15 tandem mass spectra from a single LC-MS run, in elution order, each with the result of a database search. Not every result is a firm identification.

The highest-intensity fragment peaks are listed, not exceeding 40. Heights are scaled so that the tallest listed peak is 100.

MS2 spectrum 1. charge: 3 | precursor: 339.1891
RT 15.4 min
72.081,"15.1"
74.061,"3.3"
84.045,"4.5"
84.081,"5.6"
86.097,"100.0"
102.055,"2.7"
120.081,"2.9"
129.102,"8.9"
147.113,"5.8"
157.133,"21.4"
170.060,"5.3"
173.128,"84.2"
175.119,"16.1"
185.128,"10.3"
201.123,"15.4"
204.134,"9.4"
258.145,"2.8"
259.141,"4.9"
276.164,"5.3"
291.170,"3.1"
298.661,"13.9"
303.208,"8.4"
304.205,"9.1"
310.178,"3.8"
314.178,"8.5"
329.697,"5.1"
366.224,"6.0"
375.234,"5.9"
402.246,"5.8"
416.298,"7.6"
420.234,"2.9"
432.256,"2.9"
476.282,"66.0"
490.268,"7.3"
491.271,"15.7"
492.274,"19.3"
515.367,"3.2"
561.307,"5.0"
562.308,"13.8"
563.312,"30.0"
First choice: GS[Dehydrated]SASEVLKR
Match confidence: very low
Other possibilities: GSS[Dehydrated]ASEVLKR [very low]
What each peak is under the best match: {"immonium L/I": 86.097, "y1": 175.119, "immonium V": 72.081, "y3": 416.298, "y6²⁺": 366.224, "immonium K-NH3": 84.081, "immonium E-H2O": 84.045, "y4": 515.367, "immonium E": 102.055}

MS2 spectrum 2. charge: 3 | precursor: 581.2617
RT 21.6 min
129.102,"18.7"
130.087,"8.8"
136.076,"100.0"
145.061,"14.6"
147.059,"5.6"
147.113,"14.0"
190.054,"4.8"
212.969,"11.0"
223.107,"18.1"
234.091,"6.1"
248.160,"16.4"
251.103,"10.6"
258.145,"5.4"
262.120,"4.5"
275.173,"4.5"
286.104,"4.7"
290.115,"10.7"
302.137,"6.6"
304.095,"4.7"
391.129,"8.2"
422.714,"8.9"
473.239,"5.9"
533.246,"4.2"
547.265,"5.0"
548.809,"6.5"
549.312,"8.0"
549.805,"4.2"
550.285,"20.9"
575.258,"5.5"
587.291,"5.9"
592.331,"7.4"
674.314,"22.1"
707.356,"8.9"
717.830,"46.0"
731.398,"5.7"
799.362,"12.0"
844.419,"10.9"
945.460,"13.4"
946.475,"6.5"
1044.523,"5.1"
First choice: GSYSC[Propionamide]EVTHDGSTVTK
Match confidence: moderate
What each peak is: {"immonium Y": 136.076, "y13²⁺": 717.830, "y12²⁺": 674.314, "y1-H2O": 129.102, "SY-CO internal": 223.107, "y2": 248.160, "b2": 145.061, "y1": 147.113, "y9": 945.460, "y14²⁺": 799.362, "y8": 844.419, "b3-H2O": 290.115, "SY internal": 251.103, "y7": 707.356, "y8²⁺": 422.714, "y1-NH3": 130.087, "SC[Propionamide]E internal": 391.129, "y6": 592.331, "y11²⁺": 587.291, "y9²⁺": 473.239, "precursor-H2O³⁺": 575.258, "y10": 1044.523, "C[Propionamide]E internal": 304.095, "y14³⁺": 533.246}

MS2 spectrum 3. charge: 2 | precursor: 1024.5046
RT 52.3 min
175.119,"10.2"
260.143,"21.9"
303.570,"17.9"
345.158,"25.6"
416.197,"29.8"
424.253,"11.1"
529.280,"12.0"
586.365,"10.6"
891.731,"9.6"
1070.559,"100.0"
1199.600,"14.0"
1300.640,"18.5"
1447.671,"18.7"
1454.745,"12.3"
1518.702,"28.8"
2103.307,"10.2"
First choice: C[Propionamide]IGAIAM[Oxidation]TEPGAGSDLQGIR at M+1
Match confidence: high
What each peak is: {"y11": 1070.559, "b4": 416.197, "y15": 1518.702, "b3": 345.158, "a2": 260.143, "y14": 1447.671, "y13": 1300.640, "y12": 1199.600, "b5": 529.280, "y5": 586.365, "y1": 175.119}

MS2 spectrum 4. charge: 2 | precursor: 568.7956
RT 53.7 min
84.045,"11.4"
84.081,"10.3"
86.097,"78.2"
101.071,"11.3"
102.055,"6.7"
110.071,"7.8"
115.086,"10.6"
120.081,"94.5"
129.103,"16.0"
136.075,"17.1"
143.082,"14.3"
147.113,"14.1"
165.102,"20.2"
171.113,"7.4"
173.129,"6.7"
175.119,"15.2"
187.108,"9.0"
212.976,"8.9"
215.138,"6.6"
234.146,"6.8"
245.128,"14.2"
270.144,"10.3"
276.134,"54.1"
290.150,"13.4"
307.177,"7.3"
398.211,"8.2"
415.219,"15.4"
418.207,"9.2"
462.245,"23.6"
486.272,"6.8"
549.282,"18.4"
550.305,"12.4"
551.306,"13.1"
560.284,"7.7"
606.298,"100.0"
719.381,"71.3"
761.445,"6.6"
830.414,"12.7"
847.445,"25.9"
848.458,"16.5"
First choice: AAFQLGSPW[Trp->Kynurenin]R
Match confidence: high
What each peak is: {"y5": 606.298, "immonium F": 120.081, "immonium L/I": 86.097, "y6": 719.381, "FQ internal": 276.134, "y7": 847.445, "y3": 462.245, "y4": 549.282, "y7-H2O²⁺": 415.219, "y1": 175.119, "b2": 143.082, "b3": 290.150, "y7-NH3": 830.414, "immonium Q-NH3": 84.045, "immonium Q": 101.071, "a2": 115.086, "b4": 418.207, "precursor-NH3²⁺": 560.284, "LG internal": 171.113}

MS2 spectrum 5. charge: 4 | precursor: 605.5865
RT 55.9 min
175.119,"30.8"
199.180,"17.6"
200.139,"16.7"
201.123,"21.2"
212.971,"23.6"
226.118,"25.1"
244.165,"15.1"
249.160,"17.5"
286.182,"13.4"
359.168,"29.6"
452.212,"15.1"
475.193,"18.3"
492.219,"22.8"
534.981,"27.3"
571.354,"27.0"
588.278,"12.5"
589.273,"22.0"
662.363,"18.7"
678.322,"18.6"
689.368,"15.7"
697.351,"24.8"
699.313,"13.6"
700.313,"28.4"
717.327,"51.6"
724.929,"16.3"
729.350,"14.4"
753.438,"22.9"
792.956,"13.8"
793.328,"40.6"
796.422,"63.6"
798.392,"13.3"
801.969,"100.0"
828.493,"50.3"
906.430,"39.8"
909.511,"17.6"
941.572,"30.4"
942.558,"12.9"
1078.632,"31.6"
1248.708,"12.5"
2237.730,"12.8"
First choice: QHPEPQVPGTVGLHLGVTPSVIR at M+1
Match confidence: very high
What each peak is: {"y16²⁺": 801.969, "b6": 717.327, "y8": 828.493, "y10": 1078.632, "y1": 175.119, "y9": 941.572, "b6²⁺": 359.168, "b6-NH3": 700.313, "y16³⁺": 534.981, "y5": 571.354, "PQ internal": 226.118, "y15²⁺": 753.438, "b4": 492.219, "b5": 589.273, "TV internal": 201.123, "b4-NH3": 475.193, "y14²⁺": 724.929, "PEPQ internal": 452.212, "y16-H2O²⁺": 792.956, "b6-H2O": 699.313, "y5²⁺": 286.182, "b7-H2O": 798.392}

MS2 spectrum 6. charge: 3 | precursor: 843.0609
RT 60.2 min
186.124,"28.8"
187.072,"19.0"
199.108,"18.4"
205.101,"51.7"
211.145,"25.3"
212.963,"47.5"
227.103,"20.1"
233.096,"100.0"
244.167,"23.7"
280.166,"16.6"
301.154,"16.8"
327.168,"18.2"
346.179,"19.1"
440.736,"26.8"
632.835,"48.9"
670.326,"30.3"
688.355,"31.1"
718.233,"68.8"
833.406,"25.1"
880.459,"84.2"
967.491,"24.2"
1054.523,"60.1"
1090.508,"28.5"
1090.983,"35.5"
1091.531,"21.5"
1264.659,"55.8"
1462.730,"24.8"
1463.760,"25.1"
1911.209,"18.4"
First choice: TMLPEDC[Propionamide]SDPTPLSSPLSGVHDR at M+2
Match confidence: high
What each peak is: {"b2": 233.096, "y8": 880.459, "PEDC[Propionamide]SD internal": 718.233, "y10": 1054.523, "y12": 1264.659, "a2": 205.101, "y12²⁺": 632.835, "y6": 670.326, "y20²⁺": 1090.508, "y8²⁺": 440.736, "LP internal": 211.145, "y9": 967.491, "PE internal": 227.103, "b3": 346.179, "PT internal": 199.108}

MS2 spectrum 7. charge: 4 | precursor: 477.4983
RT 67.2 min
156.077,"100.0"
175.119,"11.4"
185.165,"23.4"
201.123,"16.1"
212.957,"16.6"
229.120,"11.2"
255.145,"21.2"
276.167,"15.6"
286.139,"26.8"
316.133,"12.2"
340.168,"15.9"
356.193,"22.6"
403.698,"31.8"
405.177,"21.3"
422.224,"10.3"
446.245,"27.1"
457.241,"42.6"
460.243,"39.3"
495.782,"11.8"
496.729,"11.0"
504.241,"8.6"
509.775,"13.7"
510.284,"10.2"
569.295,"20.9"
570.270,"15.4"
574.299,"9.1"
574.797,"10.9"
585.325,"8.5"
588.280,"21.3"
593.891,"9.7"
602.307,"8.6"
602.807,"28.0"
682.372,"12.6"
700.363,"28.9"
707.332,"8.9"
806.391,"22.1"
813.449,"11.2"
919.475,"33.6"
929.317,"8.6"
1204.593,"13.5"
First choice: not identified

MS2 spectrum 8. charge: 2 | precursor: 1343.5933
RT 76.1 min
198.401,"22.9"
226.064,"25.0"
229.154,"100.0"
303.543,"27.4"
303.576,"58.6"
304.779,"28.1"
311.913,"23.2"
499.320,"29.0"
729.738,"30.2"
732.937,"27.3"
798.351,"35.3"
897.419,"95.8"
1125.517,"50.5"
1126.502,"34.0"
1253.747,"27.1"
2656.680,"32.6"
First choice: MSQSLNHVPMPSDWNQWNC[Propionamide]EPL at M+2
Match confidence: low
What each peak is: {"y2": 229.154, "b8": 897.419, "b10": 1125.517, "b7": 798.351}

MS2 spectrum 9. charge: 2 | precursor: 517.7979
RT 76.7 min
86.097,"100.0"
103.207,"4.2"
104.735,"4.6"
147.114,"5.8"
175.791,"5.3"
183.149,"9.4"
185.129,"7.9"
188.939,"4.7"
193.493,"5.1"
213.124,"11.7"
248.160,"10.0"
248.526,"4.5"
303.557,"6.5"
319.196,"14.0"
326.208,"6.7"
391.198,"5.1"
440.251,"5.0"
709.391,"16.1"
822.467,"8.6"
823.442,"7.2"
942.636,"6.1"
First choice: [Formyl]-AILNYIATK
Match confidence: high
What each peak is: {"immonium L/I": 86.097, "y6": 709.391, "y3": 319.196, "b2": 213.124, "y2": 248.160, "y7": 822.467, "a2": 185.129, "b3": 326.208, "y1": 147.114, "LNY internal": 391.198, "b4": 440.251}

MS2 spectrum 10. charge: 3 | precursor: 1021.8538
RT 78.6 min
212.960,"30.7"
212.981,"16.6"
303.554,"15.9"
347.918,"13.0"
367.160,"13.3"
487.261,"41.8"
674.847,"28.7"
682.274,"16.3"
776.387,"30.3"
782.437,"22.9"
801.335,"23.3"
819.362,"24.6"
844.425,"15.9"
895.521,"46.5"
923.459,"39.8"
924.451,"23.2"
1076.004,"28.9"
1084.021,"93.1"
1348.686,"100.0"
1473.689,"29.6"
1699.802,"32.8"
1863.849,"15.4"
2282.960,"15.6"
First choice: VVLADGVQLPPGDYSTTPGGTLFSTTPGGTR at M+2
Match confidence: low
What each peak is: {"y14": 1348.686, "y22²⁺": 1084.021, "b9": 895.521, "y5": 487.261, "y9": 923.459, "y8": 776.387, "y14²⁺": 674.847, "b8": 782.437, "PPGD internal": 367.160}

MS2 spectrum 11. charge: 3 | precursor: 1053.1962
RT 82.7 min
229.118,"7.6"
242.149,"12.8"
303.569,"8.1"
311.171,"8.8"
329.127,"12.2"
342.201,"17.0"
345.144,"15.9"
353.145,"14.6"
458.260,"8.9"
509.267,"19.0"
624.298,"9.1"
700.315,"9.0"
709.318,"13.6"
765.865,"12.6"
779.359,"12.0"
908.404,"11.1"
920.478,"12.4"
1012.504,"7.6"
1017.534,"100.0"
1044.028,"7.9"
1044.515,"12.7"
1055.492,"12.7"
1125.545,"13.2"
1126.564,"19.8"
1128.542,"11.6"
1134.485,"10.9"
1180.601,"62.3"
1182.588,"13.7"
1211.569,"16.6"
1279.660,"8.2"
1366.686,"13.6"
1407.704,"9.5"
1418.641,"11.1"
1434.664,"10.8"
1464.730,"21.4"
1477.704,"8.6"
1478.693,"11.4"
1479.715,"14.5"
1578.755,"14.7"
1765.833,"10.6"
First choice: C[Propionamide]GPPPPIDNGDITSLLQSVYPPGSIVEYR at M+2
Match confidence: high
What each peak is: {"y9": 1017.534, "y10": 1180.601, "y9²⁺": 509.267, "IVE internal": 342.201, "y12": 1366.686, "LQ internal": 242.149, "y8": 920.478, "b3": 329.127, "b14-NH3": 1418.641, "b11": 1134.485, "y13-NH3": 1477.704, "y11": 1279.660, "ID internal": 229.118}

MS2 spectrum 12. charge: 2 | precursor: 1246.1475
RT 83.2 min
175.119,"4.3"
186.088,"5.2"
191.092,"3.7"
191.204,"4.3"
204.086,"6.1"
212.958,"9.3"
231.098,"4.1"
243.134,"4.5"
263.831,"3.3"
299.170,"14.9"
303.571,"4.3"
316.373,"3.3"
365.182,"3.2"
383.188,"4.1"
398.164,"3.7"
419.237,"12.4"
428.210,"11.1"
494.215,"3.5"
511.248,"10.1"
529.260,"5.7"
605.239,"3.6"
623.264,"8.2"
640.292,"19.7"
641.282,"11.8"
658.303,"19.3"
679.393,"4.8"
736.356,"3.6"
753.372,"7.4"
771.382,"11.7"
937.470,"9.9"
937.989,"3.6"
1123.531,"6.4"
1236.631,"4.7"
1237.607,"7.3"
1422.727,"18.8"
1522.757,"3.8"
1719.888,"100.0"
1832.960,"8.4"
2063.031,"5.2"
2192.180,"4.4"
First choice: NALETEIPTVSVLADEEFLPFR at M+1
Match confidence: very high
What each peak is: {"y15": 1719.888, "b6-H2O": 640.292, "b6": 658.303, "y12": 1422.727, "b3": 299.170, "y3": 419.237, "b6-NH3": 641.282, "b7": 771.382, "b4": 428.210, "b5-H2O": 511.248, "y7": 937.470, "y16": 1832.960, "b7-H2O": 753.372, "b12-NH3": 1237.607, "y9": 1123.531, "b5": 529.260, "b2": 186.088, "y18": 2063.031, "y5": 679.393, "y10": 1236.631, "LE internal": 243.134, "y1": 175.119, "ET internal": 231.098}

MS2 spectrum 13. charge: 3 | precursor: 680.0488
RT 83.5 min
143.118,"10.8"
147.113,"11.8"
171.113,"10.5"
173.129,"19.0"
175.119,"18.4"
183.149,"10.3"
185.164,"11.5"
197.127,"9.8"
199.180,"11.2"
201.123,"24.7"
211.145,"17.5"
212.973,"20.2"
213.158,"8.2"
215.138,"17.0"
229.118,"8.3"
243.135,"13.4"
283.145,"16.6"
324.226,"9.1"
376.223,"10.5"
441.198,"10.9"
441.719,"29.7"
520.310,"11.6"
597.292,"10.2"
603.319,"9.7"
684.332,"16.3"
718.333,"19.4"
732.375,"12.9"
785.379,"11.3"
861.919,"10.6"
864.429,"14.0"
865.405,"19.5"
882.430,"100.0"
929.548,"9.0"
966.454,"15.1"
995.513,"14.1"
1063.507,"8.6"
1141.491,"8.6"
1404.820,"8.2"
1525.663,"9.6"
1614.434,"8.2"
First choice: ELISLYPLLLPTSSSFTR at M+1
Match confidence: high
What each peak is: {"y8": 882.430, "y8²⁺": 441.719, "IS internal": 201.123, "y8-NH3": 865.405, "IS-CO internal": 173.129, "y1": 175.119, "PL internal": 211.145, "a2": 215.138, "y6": 684.332, "y9": 995.513, "y8-H2O": 864.429, "b2": 243.135, "y7": 785.379, "PL-CO internal": 183.149, "y5": 597.292, "PLL internal": 324.226, "b8": 929.548}

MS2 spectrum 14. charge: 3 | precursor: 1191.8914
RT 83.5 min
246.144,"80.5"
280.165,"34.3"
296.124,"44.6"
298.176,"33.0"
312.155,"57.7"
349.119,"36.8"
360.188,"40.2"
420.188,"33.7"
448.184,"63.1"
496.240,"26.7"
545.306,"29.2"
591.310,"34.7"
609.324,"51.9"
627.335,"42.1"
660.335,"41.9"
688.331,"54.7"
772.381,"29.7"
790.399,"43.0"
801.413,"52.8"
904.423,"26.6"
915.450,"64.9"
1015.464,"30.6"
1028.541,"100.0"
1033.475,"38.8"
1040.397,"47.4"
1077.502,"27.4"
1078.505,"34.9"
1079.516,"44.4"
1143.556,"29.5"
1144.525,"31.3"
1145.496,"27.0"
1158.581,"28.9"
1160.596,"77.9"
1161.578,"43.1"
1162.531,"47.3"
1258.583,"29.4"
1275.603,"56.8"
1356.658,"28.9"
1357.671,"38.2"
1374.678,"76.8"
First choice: ESPLSLYNEELVSM[Oxidation]NVQGDYEPVDATGFININ
Match confidence: high
What each peak is: {"y2": 246.144, "y11": 1160.596, "b12": 1374.678, "VSM[Oxidation]N internal": 448.184, "PVD internal": 312.155, "b11": 1275.603, "b6-H2O": 609.324, "b10": 1162.531, "b3-H2O": 296.124, "b7": 790.399, "b6": 627.335, "y6-NH3": 660.335, "y3": 360.188, "b9": 1033.475, "b12-H2O isotope": 1357.671, "SM[Oxidation]N internal": 349.119, "SPL-H2O internal": 280.165, "SPL internal": 298.176, "b10-H2O": 1144.525, "b9-H2O": 1015.464, "b7-H2O": 772.381, "y11-NH3": 1143.556, "b11-NH3": 1258.583, "b12-H2O": 1356.658, "b10-NH3": 1145.496, "b5-H2O": 496.240}

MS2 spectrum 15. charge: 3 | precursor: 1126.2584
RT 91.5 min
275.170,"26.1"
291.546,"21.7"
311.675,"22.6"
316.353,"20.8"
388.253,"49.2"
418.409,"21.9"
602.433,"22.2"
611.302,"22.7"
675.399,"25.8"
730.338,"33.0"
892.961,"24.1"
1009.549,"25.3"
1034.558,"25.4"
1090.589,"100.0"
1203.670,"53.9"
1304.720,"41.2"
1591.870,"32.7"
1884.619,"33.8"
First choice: EKGFDQAPVVDESGVILGMVTLGNMLSSLLAGK at M+1
Match confidence: high
What each peak is: {"y11": 1090.589, "y12": 1203.670, "y4": 388.253, "y13": 1304.720, "b14²⁺": 730.338, "y16": 1591.870, "y3": 275.170, "y7": 675.399, "b17²⁺": 892.961}

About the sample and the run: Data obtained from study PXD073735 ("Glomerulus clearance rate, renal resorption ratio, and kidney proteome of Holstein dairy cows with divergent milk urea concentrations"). The specimen is from Bos taurus. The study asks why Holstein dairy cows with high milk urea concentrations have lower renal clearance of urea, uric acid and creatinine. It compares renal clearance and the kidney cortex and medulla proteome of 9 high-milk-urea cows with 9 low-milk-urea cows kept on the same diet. Sample details: strain: German Holstein; material: kidney cortex and medulla; medium: total mixed ration, 15% crude protein. Enzymatic digestion was performed using trypsin. Instrument of acquisition: Q Exactive HF.